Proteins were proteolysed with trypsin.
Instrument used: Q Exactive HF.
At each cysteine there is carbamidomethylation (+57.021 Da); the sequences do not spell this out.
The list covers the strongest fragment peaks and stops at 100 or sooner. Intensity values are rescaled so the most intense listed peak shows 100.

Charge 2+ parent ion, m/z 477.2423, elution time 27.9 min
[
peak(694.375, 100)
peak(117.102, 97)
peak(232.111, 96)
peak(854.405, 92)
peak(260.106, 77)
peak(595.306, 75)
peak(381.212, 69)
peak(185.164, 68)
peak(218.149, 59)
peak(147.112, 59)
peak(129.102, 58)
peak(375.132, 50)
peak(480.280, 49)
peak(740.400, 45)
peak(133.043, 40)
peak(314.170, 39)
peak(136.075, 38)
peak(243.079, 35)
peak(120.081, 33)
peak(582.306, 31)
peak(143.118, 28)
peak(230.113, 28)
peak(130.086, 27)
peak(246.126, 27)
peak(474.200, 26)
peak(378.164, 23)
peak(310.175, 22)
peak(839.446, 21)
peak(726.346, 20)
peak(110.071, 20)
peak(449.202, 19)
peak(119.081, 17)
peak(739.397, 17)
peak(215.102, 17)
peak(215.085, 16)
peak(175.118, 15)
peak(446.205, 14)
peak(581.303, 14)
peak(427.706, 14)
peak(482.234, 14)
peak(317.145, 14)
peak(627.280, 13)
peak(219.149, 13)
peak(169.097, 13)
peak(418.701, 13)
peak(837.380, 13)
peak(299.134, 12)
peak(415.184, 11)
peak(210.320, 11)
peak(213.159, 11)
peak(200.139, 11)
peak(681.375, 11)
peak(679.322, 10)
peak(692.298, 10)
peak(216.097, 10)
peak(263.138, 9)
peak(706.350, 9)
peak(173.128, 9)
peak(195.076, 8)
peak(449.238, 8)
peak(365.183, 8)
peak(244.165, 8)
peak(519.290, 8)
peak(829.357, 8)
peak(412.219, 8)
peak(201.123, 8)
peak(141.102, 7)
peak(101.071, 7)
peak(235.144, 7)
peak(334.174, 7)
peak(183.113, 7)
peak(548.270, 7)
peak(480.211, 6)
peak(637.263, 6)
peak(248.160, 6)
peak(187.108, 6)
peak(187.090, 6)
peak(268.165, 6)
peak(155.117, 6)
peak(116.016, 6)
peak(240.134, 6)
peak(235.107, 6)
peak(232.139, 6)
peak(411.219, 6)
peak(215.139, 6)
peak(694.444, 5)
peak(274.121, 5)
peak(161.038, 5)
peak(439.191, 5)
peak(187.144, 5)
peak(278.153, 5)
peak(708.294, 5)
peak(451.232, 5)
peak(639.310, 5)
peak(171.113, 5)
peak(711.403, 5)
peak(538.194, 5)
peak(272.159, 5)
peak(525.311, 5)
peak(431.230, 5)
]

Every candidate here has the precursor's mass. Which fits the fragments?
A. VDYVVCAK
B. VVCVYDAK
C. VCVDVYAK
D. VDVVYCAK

Final answer: C, VCVDVYAK. How many b and y ions match? 6 for A, 5 for B, 10 for C and 6 for D.

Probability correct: 0.99
Peaks accounted for:
129.102 y1-H2O
130.086 y1-NH3
133.043 imm(C(cam))
136.075 imm(Y)
147.112 y1
200.139 y2-H2O
201.123 y2-NH3
218.149 y2
232.111 a2
260.106 b2
314.170 int(VDV)
334.174 int(VYA)
375.132 int(CVD)
378.164 int(DVY)
381.212 y3
418.701 y7-H2O++
427.706 y7++
446.205 a4
449.202 int(DVYA)
474.200 b4
480.280 y4
595.306 y5
694.375 y6
837.380 y7-NH3
854.405 y7